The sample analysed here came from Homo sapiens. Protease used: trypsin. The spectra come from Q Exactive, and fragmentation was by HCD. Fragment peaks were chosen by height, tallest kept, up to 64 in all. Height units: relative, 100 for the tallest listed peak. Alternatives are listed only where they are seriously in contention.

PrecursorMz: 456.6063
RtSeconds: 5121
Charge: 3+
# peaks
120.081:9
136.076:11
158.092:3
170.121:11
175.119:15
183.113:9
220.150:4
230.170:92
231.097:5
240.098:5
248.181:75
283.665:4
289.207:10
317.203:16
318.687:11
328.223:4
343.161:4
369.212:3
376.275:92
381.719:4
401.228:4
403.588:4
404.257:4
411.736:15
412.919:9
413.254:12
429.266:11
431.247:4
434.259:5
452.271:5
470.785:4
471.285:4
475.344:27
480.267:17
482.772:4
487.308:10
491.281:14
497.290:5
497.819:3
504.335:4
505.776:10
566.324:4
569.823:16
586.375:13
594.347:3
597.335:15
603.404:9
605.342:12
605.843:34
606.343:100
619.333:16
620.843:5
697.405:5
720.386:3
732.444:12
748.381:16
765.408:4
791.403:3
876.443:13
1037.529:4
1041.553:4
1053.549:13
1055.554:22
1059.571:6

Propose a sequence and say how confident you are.
(tmt)-SYREQVK(tmt), very high, 99%

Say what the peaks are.
Y immonium: 136.076
tag ion: 230.170
a1: 289.207
b1: 317.203
b3++: 318.687
y1: 376.275
a2: 452.271
y2: 475.344
b2: 480.267
y3-NH3: 586.375
y3: 603.404
y4: 732.444
b4-NH3: 748.381
b4: 765.408
b5-NH3: 876.443

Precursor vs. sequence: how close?
We calculate m/z 456.6064, so the error is -0.3 ppm.

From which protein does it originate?
Insulin-like growth factor-binding protein 5 (IGFBP5, P24593), residues 105 to 111.